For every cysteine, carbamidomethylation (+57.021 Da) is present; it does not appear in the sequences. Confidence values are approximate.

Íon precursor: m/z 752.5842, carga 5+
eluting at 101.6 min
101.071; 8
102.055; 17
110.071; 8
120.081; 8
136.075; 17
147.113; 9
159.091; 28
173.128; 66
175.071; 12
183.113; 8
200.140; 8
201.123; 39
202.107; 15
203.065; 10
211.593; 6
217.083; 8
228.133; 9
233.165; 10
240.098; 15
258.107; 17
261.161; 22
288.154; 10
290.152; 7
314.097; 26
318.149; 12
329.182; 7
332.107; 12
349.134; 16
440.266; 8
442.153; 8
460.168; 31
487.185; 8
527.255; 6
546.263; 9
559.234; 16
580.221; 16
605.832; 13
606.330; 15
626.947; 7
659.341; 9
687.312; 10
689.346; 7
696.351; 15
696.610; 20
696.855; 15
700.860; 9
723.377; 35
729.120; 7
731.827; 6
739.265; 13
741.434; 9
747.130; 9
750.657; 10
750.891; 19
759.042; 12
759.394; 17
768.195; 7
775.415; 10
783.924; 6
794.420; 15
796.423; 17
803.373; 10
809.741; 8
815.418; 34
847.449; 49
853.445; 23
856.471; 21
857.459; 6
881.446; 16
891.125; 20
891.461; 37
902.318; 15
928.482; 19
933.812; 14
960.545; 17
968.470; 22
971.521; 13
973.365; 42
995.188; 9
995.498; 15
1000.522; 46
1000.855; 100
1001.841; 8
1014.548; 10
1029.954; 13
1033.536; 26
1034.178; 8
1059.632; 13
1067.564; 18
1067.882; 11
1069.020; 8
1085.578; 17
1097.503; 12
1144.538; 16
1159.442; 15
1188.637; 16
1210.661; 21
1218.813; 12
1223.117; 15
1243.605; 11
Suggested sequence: DSEQVTVSLQNLGIHAGAYHANLEPEDKTTVHRK with an M+1 precursor
Estimated confidence: 0.85
Other candidates: something unlisted (0.15)
PTMs: none; Matched intensity: 37%; Bonds covered: 16 of 33; Precursor neutral mass: 3757.885 Da (M+1 peak); Order not shown by the fragments: D1-S2, T6-V7, N11-L12, I14-A16, G17-A21, N22-E24, P25-K28, T29-V31, H32-R33
Fragment ions:
imm(Q)	101.071
imm(E)	102.055
imm(H)	110.071
imm(Y)	136.075
y1	147.113
a2	175.071
b2	203.065
internal TVS	288.154
b3-H2O	314.097
internal QVT	329.182
b3	332.107
y3	440.266
b4-H2O	442.153
b4	460.168
b5	559.234
y10++	605.832
y10++ iso1	606.330
y18+++	689.346
y6	741.434
y13-NH3++	775.415
y13++	783.924
y21+++	796.423
y22+++	815.418
y24+++	891.125
y24+++ iso1	891.461
y25+++	933.812
y26+++	971.521
y27+++	1000.522
y27+++ iso1	1000.855
y18++	1033.536
b22-H2O++	1144.538
y10	1210.661

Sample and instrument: The sample was taken from Homo sapiens. The proteins were cleaved with trypsin. The technique used to fragment the peptides was HCD.